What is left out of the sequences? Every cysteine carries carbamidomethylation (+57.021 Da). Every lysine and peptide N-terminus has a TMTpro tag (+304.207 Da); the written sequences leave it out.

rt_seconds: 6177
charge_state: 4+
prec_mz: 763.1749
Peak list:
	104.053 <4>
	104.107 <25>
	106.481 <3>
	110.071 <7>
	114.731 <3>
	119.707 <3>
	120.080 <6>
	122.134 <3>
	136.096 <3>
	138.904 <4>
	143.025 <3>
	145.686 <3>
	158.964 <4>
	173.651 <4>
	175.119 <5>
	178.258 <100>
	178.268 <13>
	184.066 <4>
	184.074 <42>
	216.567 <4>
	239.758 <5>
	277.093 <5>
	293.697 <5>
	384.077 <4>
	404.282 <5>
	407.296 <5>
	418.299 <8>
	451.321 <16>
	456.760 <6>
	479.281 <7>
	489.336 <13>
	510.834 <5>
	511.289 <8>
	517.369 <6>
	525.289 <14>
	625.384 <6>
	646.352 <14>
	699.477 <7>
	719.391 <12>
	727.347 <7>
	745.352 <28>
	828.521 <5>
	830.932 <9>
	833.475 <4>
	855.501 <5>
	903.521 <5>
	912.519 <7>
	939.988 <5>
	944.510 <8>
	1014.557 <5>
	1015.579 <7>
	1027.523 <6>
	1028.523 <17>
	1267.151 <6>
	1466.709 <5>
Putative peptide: VLHEEHIELLMEEFEFLKR
Confidence in the match: 90%
Modifications: only the fixed ones
Molecular formula: C128[13C]14H223N29[15N]4O38S
Bonds covered: 8 of 18
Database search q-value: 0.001
Source protein: Biliverdin reductase A (Blvra, Q9CY64)
Species: Mus musculus
Neutral mass: 3048.670 Da
Peak identities: 525.289 -> b6(2+) | 646.352 -> b8(2+) | 944.510 -> y12(2+) | 110.071 -> Imm-H | 912.519 -> b5 | 120.080 -> Imm-F | 1027.523 -> b14(2+) | 456.760 -> b5(2+) | 517.369 -> b2 | 1267.151 -> y17(2+) | 404.282 -> b1 | 175.119 -> y1 | 104.053 -> Imm-M

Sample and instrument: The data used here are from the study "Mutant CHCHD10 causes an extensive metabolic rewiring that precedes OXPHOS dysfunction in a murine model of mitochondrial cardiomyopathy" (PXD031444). The sample was prepared from Mus musculus. Digestion: trypsin. Precursors were fragmented using HCD; instrument: Orbitrap Fusion Lumos.